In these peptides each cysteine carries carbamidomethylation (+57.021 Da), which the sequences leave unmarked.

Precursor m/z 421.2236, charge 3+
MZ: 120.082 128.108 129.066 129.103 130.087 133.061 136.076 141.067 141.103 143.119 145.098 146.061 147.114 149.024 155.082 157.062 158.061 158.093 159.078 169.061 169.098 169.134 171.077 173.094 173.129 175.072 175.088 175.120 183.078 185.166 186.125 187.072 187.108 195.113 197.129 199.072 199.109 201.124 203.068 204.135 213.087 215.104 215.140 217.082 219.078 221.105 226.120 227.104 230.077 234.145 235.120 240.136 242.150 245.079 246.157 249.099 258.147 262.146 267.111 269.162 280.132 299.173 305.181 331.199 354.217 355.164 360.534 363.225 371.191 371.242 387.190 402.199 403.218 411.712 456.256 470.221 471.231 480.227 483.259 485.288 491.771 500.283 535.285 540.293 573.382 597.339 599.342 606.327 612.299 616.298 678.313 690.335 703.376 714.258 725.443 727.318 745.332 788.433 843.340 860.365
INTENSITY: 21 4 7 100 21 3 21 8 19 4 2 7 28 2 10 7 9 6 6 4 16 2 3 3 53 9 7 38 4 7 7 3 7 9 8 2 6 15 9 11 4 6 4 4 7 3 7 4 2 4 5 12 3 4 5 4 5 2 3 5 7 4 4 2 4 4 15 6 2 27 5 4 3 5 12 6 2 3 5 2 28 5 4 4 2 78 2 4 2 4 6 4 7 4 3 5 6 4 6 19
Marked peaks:
- y(1), 175.12
- y(3), 371.24
- y(3)^2+, 186.13
- y(4), 500.28
- y(5), 597.34
- y(5)^2+, 299.17
- y(6), 725.44
- y(6)^2+, 363.23
- y(8)^2+, 456.26
- y(9)^2+, 491.77
- y(10)^2+, 540.29
- y(10)^3+, 360.53
- b(2), 183.08
- b(3), 280.13
- y(1)-NH3, 158.09
- y(3)-NH3, 354.22
- y(4)-NH3, 483.26
- a(2), 155.08
- int PAG, 226.12
- int APA, 240.14
- int PAGE, 355.16
Rank 1: (pyro)-EAPAGEKPEPVR - 70%
Precursor neutral mass: 1260.649 Da

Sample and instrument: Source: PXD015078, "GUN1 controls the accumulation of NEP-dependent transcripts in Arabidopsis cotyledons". Derived from Arabidopsis thaliana. Recorded for this sample: strain: Col-0; genotype: wild type; material: seedlings (cotyledons); treatment: lincomycin; time: 6 days after sowing; extract: soluble protein fraction. The digest was prepared with trypsin. MS/MS acquired on Q Exactive.